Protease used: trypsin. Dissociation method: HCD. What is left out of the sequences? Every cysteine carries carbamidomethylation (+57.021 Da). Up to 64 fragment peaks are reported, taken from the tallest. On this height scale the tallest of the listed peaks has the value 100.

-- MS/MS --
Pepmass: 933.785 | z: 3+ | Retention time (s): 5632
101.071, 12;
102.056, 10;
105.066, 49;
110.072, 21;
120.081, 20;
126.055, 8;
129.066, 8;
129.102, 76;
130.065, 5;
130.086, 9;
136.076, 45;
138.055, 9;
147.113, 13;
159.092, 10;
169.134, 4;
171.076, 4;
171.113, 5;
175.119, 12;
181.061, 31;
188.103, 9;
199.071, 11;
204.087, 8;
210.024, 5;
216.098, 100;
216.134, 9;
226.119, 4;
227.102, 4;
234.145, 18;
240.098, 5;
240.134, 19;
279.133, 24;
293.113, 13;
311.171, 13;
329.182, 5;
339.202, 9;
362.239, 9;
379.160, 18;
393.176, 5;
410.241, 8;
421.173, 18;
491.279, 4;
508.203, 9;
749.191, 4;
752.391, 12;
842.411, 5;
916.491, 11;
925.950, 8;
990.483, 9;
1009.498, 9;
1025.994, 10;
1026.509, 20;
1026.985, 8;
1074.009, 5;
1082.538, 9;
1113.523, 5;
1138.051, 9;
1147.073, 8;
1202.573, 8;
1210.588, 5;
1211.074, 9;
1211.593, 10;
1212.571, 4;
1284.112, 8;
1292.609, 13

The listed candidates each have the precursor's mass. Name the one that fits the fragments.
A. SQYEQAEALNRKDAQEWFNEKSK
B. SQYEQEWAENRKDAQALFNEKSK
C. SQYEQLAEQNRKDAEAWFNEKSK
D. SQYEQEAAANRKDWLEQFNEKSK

C: SQYEQLAEQNRKDAEAWFNEKSK.

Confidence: secure, 99%
Interpreted peaks:
mz,ion
216.098,b2+
129.102,y1-H2O+
136.076,imm. Y
120.081,imm. F
379.160,b3+
421.173,internal-QYE
234.145,y2+
1292.609,y21++
147.113,y1+
293.113,internal-YE
752.391,y6+
101.071,imm. Q
199.071,b2-NH3+
159.092,imm. W
1025.994,y17++
102.056,imm. E
1009.498,y8+
508.203,b4+
1082.538,y18++
990.483,y16++
362.239,y3+
216.134,y2-H2O+
130.086,y1-NH3+
1138.051,y19-NH3++
188.103,a2+
1211.074,y20++
1284.112,y21-NH3++
925.950,y15++
1202.573,y20-NH3++
1074.009,y18-NH3++
491.279,y4+